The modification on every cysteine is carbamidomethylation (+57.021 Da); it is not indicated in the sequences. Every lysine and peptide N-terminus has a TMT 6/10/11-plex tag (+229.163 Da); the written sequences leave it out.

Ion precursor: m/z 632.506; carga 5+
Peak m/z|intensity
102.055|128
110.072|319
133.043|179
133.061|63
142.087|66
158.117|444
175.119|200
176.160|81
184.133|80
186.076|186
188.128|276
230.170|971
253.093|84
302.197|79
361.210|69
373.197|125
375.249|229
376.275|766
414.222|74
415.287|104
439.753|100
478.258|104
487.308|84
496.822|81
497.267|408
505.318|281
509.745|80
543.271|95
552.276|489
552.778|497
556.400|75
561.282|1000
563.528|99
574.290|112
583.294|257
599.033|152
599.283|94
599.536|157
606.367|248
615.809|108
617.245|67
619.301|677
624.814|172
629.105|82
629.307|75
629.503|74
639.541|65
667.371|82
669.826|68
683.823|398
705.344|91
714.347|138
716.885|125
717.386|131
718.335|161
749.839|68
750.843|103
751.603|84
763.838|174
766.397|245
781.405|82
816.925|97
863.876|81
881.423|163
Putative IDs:
* MCKDEDECAEGKHDCTEK (prob. 99%)
Mods: only the fixed ones
Chemical formula: C117[13C]16H216N30[15N]4O45S4
Calculated mass: 3157.4960 Da
Backbone bonds with an ion: 14 of 17
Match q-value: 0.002
Protein match: Fibrillin-1 (Fbn1, Q61554)
Protein positions: 2246-2263
Measured neutral mass: 3157.494 Da
Residues the ladder does not order: C2-K3, E5-D6, G11-K12
Fragment annotation: 376.275 (y1), 505.318 (y2), 606.367 (y3), 766.397 (y4), 881.423 (y5), 509.745 (y6++), 716.885 (y8++), 478.258 (y8+++), 781.405 (y9++), 816.925 (y10++), 361.210 (b1), 439.753 (b3++), 497.267 (b4++), 619.301 (b6++), 683.823 (b7++), 763.838 (b8++), 863.876 (b10++), 714.347 (b12+++), 487.308 (y2-H2O), 552.778 (b5-H2O++), 629.105 (prec-NH3^5), 253.093 (internal HD), 415.287 (internal GK), 667.371 (internal GKHD), 102.055 (Imm-E), 110.072 (Imm-H), 133.043 (Imm-C(cam)), 230.170 (intact tag), 629.307 (prec-NH3^5 iso1), 629.503 (prec-NH3^5 iso2), 717.386 (y8++ iso1)

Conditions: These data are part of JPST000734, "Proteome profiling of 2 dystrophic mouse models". Sample organism: Mus musculus. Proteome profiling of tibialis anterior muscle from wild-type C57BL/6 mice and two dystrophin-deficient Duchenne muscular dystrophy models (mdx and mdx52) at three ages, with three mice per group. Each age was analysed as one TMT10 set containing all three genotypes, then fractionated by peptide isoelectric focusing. Sample details: strain: C57BL/6 background; material: tibialis anterior muscle; health: mixed: healthy and Duchenne muscular dystrophy models; multiplexed genotypes: wild type, mdx, mdx52 (3 mice each); fraction: IEF fraction 50. Proteins were subjected to digestion with trypsin. The peptide ions were fragmented by HCD; the mass spectrometer was Q Exactive.